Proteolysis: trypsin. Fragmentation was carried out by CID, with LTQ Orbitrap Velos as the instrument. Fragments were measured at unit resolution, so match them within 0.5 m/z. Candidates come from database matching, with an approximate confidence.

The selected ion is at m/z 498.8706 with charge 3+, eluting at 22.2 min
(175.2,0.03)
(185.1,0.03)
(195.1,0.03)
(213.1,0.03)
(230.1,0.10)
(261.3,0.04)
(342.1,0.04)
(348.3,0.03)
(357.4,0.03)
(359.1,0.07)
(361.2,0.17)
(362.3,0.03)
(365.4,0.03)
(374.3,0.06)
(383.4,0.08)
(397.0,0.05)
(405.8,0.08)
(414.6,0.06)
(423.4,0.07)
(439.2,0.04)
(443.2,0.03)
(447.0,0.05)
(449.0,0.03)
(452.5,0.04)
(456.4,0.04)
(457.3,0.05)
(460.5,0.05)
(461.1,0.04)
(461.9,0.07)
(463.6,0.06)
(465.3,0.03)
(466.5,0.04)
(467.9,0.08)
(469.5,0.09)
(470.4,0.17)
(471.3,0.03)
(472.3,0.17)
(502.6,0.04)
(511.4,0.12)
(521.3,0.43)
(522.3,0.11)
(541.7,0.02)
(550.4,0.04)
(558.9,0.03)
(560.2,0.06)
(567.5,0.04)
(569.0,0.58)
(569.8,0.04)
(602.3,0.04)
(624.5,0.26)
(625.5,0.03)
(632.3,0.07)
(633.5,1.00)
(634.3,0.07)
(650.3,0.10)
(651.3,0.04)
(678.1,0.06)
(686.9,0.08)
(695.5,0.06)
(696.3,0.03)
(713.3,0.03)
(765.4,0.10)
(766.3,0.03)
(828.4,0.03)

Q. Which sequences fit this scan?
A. DNEDKQDEC[Carbamidomethyl]WR (confidence 99%)

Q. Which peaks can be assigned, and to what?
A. 175.2 = y(1)+, 213.1 = b(2)-NH3+, 230.1 = b(2)+, 342.1 = b(3)-NH3+, 359.1 = b(3)+, 361.2 = y(2)+, 362.3 = y(2)+ isotope, 383.4 = y(5)++, 511.4 = y(7)++, 521.3 = y(3)+, 522.3 = y(3)+ isotope, 569.0 = y(8)++, 602.3 = b(5)+, 624.5 = y(9)-H2O++, 632.3 = y(4)-H2O+, 633.5 = y(9)++, 650.3 = y(4)+, 651.3 = y(4)+ isotope, 765.4 = y(5)+, 766.3 = y(5)+ isotope

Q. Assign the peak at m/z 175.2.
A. m/z 175.2 is assigned as y(1)+, that is, the last residue (R), charge 1+.

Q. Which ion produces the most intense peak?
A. The ion y(9)++ accounts for m/z 633.5: the last 9 residues (EDKQDECWR), charge 2+.

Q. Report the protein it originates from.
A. Paraflagellar rod protein PR40 (O81156), residues 60 to 70.